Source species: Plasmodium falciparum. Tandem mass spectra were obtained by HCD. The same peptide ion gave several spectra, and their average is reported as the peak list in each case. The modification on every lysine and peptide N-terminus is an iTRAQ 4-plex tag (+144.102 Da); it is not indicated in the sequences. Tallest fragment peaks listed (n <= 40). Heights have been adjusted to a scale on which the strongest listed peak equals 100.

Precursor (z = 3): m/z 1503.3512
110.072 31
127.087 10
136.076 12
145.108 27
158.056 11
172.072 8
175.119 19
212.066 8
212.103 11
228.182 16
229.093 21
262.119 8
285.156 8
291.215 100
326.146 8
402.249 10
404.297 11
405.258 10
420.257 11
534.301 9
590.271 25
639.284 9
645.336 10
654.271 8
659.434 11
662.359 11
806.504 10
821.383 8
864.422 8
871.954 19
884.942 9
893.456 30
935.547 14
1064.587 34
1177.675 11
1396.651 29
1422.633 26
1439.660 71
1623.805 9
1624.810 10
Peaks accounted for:
291.215 → y1
420.257 → y2
534.301 → y3
662.359 → y4
864.422 → y6
659.434 → b3
806.504 → b4
935.547 → b5
1064.587 → b6
1177.675 → b7
402.249 → y2-H2O
645.336 → y4-NH3
326.146 → internal PNN
110.072 → H immonium
145.108 → tag ion
Ranked matches:
  LEKFEEIPDDPNNSLDNTENSEHMNTNNNSDQNEK - 90%
Mods: only the fixed ones | Explained intensity: 43% | Backbone bonds with an ion: 10 of 34 | Order taken from the database: L1-K3, P8-N29, S30-D31